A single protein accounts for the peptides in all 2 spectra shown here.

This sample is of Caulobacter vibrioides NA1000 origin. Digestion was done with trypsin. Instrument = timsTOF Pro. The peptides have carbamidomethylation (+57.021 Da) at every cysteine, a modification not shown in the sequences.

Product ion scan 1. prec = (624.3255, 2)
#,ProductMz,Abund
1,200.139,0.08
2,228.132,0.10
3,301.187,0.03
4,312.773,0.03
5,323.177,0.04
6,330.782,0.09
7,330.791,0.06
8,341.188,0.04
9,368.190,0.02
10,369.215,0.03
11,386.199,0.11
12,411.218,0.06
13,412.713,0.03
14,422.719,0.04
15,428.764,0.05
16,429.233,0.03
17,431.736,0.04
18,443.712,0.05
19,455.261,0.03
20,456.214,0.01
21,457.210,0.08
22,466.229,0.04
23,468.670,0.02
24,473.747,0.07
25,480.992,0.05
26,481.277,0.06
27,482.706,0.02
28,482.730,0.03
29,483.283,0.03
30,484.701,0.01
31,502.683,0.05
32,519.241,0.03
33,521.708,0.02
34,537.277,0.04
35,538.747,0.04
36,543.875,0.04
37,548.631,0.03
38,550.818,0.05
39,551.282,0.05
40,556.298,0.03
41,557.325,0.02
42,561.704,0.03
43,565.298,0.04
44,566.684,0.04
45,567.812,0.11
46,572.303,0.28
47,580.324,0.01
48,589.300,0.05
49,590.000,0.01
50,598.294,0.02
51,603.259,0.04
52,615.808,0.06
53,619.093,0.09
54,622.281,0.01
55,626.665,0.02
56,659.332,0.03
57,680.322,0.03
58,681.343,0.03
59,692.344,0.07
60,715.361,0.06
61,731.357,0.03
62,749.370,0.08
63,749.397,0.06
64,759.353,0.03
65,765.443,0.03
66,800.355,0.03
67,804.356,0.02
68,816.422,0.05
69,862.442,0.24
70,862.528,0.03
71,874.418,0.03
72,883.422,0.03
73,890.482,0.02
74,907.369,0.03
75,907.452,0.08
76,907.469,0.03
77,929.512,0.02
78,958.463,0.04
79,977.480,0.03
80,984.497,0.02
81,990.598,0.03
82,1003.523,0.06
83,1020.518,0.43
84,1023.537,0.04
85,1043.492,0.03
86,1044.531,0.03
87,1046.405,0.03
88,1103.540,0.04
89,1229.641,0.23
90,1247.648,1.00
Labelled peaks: 341.188 [y(3) +HGK], 456.214 [y(4) +D], 692.344 [y(6) +HV], 749.370 [y(7) +G], 862.442 [y(8) +I], 431.736 [y(8)++], 1020.518 [y(10) +GT], 228.132 [b(2) +NI], 386.199 [b(4) +GT], 556.298 [b(6) +IG], 907.469 [b(9) +HVD], 1044.531 [b(10) +H], 551.282 [b(11)++ +G], 537.277 [y(5)-H2O], 731.357 [y(7)-H2O], 422.719 [y(8)-H2O++], 473.747 [y(9)-NH3++], 368.190 [b(4)-H2O], 481.277 [b(5)-H2O], 200.139 [a(2)], 615.808 [precursor-NH3++], 1247.648 [precursor]
Top candidate: NIGTIGHVDHGK [0.99]

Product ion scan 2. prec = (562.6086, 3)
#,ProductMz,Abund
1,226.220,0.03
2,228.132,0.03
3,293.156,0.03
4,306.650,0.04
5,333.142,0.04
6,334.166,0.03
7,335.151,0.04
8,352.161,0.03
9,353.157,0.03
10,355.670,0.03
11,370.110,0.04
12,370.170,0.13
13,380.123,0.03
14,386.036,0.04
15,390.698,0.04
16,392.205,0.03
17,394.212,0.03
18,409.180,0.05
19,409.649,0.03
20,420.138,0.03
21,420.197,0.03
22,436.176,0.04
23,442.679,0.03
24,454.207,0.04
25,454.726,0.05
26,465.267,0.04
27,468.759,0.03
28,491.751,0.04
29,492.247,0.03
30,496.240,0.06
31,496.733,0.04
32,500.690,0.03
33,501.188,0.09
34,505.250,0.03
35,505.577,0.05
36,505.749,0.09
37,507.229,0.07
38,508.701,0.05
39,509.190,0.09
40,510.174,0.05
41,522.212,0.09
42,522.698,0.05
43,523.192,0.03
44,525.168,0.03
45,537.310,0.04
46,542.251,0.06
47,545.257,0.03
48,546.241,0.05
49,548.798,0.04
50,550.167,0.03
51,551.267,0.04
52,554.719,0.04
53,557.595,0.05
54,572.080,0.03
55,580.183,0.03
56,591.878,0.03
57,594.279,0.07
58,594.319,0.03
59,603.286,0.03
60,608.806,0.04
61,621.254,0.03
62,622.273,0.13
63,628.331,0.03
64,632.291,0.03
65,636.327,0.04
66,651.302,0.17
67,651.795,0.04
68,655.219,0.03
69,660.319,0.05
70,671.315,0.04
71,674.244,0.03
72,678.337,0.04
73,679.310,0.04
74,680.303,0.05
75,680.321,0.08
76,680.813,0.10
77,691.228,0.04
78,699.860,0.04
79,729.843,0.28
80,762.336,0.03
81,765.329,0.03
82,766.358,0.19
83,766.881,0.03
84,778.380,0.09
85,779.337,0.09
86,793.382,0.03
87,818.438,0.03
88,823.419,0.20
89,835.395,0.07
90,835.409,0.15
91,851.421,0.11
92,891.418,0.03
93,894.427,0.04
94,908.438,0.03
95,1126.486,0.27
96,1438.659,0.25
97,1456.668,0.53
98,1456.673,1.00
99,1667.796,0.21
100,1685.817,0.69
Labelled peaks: 370.170 [y(3) +VDH], 507.229 [y(4) +H], 778.380 [y(7) +TIG], 835.409 [y(8) +G], 680.321 [y(12)++], 1456.673 [y(13) +P], 851.421 [b(7)], 908.438 [b(8) +G], 454.726 [b(8)++], 505.250 [b(9)++ +T], 352.161 [y(3)-H2O], 546.241 [y(5)-H2O], 671.315 [y(12)-H2O++], 1438.659 [y(13)-H2O], 891.418 [b(8)-NH3], 496.240 [b(9)-H2O++], 496.733 [b(9)-NH3++], 699.860 [b(13)-NH3++], 1685.817 [precursor], 409.180 [GHVD internal], 509.190 [PHCN internal], 622.273 [PHCNI internal]
Top candidate: TKPHCNIGTIGHVDH [0.99]

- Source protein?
  Elongation factor Tu (tufA, Q99QM0).

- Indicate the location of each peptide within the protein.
  TKPHCNIGTIGHVDH (9-23), NIGTIGHVDHGK (14-25).

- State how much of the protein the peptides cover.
  The coverage comes to 17 of 396 residues, or 4%.